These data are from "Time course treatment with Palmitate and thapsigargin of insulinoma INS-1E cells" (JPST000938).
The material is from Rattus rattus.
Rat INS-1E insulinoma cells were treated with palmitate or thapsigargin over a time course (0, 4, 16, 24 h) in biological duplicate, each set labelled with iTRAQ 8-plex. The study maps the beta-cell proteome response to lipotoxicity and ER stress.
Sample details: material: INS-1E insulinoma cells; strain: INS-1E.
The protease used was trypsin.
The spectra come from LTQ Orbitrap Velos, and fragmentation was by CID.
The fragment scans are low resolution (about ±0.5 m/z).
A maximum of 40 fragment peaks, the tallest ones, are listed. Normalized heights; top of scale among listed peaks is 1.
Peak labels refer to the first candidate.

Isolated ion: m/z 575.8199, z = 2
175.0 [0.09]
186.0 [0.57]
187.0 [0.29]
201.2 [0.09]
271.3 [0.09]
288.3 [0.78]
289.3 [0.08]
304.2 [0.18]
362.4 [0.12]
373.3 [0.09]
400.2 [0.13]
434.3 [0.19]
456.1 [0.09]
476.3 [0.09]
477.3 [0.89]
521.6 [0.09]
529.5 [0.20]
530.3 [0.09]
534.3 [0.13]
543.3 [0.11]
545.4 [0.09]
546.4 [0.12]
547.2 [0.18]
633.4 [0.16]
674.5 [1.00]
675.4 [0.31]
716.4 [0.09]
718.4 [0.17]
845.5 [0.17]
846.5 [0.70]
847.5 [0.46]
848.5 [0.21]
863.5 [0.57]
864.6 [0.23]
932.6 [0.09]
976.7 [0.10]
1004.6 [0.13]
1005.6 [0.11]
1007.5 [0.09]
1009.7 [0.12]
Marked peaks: 175.0 -> y(1) | 288.3 -> y(2) | 674.5 -> y(6) | 362.4 -> b(1) | 477.3 -> b(2) | 534.3 -> b(3) | 633.4 -> b(4) | 863.5 -> b(6) | 271.3 -> y(2)-NH3 | 400.2 -> y(3)-NH3 | 716.4 -> b(5)-H2O | 845.5 -> b(6)-H2O | 675.4 -> y(6)+i | 864.6 -> b(6)+i
Sequence: [iTRAQ8plex]-GDGVTEIR
Confidence in the match: firm, 99%
Modified residues: an iTRAQ 8-plex tag on the N-terminus | Elemental formula: C41[13C]7H83N14[15N]O17 | Theoretical neutral mass: 1149.6297 Da | Mass error: -3.8 ppm | Backbone bonds with an ion: 6 of 7 | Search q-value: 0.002 | Protein: Trafficking protein particle complex subunit 3 (Trappc3, Q5U1Z2) | Order not fixed by the main ion series: T5-E6